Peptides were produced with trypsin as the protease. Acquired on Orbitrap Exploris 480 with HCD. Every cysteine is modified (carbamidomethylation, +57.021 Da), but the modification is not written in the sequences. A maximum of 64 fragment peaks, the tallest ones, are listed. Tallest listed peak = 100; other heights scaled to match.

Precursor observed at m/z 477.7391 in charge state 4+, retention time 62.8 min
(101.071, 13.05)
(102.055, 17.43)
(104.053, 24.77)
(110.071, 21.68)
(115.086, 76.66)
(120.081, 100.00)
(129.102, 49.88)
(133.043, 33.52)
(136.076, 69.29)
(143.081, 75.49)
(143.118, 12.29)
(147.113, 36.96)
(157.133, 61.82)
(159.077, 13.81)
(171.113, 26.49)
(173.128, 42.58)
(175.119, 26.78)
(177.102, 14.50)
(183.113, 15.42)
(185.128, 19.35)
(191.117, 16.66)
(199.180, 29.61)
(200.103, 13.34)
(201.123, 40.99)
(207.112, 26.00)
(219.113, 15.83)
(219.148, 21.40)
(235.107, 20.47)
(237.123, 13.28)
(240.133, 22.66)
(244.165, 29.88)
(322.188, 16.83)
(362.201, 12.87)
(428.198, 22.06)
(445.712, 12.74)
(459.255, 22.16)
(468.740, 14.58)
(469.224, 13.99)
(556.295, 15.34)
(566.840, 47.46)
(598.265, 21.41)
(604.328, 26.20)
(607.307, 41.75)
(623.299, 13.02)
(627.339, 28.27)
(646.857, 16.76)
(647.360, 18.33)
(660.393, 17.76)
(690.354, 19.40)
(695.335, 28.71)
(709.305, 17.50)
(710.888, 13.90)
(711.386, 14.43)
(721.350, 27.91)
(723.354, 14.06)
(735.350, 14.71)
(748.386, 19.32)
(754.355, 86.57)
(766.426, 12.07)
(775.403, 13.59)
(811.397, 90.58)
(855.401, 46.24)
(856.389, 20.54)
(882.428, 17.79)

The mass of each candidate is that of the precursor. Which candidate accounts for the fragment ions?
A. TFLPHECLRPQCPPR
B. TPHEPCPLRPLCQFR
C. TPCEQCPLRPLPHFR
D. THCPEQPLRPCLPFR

C. Matches among the b and y ions: 5 for A, 3 for B, 9 for C and 2 for D.

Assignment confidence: 99%
Annotated peaks: 101.071 (imm. Q), 102.055 (imm. E), 110.071 (imm. H), 120.081 (imm. F), 133.043 (imm. C(cam)), 171.113 (a2), 175.119 (y1), 322.188 (y2), 459.255 (y3), 556.295 (y4), 566.840 (y9²⁺), 646.857 (y10²⁺), 647.360 (y10²⁺+i), 710.888 (y11²⁺), 711.386 (y11²⁺+i), 766.426 (y6), 775.403 (y12²⁺)